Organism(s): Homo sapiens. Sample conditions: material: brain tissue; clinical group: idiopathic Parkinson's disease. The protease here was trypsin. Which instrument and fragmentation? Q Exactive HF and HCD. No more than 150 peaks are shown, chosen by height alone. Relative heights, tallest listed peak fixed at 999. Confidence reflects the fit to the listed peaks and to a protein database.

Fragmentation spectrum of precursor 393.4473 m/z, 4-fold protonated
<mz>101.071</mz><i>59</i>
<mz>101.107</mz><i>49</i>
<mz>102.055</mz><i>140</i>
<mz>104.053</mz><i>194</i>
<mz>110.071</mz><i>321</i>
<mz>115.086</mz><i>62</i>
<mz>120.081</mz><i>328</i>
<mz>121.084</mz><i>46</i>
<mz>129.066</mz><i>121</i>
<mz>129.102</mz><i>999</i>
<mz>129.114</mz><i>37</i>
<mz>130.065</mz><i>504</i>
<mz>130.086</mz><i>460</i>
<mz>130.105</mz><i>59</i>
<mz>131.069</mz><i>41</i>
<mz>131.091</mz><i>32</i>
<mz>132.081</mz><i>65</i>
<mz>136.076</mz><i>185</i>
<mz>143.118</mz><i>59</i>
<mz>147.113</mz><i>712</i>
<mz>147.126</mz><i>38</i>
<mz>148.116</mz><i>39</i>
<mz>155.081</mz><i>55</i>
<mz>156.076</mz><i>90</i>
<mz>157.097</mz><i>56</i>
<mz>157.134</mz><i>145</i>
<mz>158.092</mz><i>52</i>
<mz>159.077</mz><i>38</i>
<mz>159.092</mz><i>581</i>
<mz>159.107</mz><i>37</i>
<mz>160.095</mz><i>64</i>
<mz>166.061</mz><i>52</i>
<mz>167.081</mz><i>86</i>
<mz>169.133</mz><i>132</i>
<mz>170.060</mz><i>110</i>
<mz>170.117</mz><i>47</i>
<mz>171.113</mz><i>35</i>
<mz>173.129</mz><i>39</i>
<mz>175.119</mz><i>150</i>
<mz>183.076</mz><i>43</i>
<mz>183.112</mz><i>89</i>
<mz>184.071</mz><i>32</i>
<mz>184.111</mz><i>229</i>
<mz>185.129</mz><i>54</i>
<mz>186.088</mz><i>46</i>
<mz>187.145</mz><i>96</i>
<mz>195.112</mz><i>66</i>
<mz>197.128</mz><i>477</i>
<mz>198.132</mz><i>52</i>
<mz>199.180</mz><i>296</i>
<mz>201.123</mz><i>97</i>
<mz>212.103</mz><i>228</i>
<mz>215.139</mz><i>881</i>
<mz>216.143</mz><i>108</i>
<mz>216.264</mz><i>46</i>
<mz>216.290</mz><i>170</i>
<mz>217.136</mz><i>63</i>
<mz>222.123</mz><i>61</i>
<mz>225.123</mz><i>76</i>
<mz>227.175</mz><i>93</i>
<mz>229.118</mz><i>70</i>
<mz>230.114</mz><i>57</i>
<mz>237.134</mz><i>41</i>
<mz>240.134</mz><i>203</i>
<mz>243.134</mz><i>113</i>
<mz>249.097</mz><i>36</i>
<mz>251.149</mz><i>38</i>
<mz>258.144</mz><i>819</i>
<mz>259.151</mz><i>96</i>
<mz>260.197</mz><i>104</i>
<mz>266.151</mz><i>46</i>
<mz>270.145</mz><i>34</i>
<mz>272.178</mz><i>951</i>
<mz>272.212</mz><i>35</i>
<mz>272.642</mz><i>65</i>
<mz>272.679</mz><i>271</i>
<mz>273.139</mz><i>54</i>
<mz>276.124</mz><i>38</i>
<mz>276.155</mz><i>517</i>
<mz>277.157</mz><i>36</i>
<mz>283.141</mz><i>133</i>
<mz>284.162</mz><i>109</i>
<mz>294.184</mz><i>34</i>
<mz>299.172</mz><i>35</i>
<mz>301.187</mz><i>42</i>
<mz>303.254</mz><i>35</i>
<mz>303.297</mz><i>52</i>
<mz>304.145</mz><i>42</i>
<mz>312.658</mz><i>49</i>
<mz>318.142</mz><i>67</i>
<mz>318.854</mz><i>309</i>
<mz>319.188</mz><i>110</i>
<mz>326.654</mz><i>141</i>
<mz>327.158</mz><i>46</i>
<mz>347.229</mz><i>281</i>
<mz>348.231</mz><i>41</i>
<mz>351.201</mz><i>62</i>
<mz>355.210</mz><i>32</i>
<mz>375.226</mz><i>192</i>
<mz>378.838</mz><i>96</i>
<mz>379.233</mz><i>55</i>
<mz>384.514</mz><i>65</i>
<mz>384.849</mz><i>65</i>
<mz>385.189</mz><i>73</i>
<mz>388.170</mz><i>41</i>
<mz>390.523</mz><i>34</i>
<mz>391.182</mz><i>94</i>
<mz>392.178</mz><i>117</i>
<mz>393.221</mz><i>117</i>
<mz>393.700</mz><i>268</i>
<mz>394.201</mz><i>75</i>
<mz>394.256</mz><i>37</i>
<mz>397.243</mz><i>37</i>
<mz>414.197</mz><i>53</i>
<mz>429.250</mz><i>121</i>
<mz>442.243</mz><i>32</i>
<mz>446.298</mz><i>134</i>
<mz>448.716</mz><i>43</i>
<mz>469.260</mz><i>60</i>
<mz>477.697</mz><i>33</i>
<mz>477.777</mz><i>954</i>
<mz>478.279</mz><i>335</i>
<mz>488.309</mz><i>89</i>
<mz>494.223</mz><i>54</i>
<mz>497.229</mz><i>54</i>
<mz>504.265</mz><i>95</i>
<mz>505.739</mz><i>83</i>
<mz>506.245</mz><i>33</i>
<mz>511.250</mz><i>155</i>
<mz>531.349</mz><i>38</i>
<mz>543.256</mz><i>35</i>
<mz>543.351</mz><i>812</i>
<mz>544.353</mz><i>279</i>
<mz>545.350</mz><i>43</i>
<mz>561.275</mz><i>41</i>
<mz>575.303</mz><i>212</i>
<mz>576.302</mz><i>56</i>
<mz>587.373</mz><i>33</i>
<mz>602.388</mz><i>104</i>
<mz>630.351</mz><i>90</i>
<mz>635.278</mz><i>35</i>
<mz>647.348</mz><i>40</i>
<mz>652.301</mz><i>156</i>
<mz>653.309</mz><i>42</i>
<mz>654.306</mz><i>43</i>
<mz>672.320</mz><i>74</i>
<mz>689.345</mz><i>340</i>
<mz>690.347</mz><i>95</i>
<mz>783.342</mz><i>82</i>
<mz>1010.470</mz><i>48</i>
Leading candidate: KEQEHMINWVEK (confidence 0.99)
PTMs: none
Elemental formula: C69H107N19O21S
Intensity explained: 33%
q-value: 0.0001
Protein: ATP synthase peripheral stalk subunit b, mitochondrial (ATP5PB, P24539)
Location: 210-221
Protein's organism: Homo sapiens
Ions assigned: 101.071 Imm-Q; 101.107 a1; 102.055 Imm-E; 104.053 Imm-M; 110.071 Imm-H; 129.102 y1-H2O; 130.065 y2-NH3++; 130.086 y1-NH3; 131.091 y1-NH3 iso1; 147.113 y1; 148.116 y1 iso1; 159.092 Imm-W; 160.095 Imm-W iso1; 240.134 b2-H2O; 258.144 b2; 259.151 b2 iso1; 272.642 y4-NH3++; 276.155 y2; 277.157 y2 iso1; 318.142 b5-NH3++; 326.654 b5++; 327.158 b5++ iso1; 375.226 y3; 448.716 b7++; 497.229 b4-H2O; 505.739 b8++; 506.245 b8++ iso1; 635.278 b5-NH3; 652.301 b5; 653.309 b5 iso1; 783.342 b6; 1010.470 b8